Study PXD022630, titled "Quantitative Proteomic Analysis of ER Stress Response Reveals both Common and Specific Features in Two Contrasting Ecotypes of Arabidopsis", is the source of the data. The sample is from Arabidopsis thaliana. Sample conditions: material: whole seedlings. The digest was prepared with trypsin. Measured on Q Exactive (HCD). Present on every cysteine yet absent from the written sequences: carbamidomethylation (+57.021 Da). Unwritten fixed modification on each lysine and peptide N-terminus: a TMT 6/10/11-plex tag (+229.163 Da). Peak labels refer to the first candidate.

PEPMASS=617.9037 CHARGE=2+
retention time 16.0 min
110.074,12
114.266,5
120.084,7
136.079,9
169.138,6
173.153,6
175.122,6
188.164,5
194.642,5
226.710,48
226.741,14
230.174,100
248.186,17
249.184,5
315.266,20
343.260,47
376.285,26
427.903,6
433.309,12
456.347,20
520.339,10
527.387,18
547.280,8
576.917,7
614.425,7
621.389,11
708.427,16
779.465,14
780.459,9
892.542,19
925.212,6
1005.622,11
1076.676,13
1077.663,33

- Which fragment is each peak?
  376.285: y1, 433.309: y2, 520.339: y3, 621.389: y4, 708.427: y5, 779.465: y6, 892.542: y7, 343.260: b1, 456.347: b2, 527.387: b3, 614.425: b4, 315.266: a1, 230.174: intact tag, 780.459: y6 iso1

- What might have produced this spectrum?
    LIASTSGK, 0.99

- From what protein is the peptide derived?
  Photosystem I P700 chlorophyll a apoprotein A2 (psaB, P56767), residues 725 to 732; number of other genes with the same peptide: 2.

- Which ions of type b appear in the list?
  b1, b2, b3 and b4.